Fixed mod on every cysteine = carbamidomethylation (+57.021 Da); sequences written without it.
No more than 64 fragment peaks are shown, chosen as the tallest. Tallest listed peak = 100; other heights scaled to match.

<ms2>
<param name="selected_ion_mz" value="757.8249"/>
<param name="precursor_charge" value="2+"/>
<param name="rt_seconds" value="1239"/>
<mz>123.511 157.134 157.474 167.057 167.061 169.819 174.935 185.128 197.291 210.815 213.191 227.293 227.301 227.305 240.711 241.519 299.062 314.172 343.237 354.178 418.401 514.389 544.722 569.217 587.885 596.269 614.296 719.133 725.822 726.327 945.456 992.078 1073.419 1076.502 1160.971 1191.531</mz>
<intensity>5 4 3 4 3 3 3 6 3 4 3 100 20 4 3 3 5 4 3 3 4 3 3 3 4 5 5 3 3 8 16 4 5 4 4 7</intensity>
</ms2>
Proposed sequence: LAEQAERYDDM[Oxidation]AS [0.85]
PTMs: oxidation on M11
Elemental formula: C61H95N17O26S
Monoisotopic mass: 1513.6355 Da
Mass error: -0.2 ppm
Explained intensity: 14%
Bonds covered: 5 of 12
Source protein: 14-3-3 protein eta (YWHAH, Q04917)
Location: 13-25
Observed mass: 1513.635 Da
Residues whose order the peaks leave open: L1-A2, A5-D9, M11-S13
Fragment annotation: 157.13 = a2 | 185.13 = b2 | 314.17 = b3 | 596.27 = b10^2+ | 725.82 = precursor-CH4SO^2+ | 1073.42 = y9 | 1076.50 = b9 | 1191.53 = b10

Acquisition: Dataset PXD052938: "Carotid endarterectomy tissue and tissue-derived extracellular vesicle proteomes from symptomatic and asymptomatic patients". In terms of species, the sample is from Homo sapiens. The proteins were cleaved with trypsin. Instrument and fragmentation method: Orbitrap Exploris 480, HCD.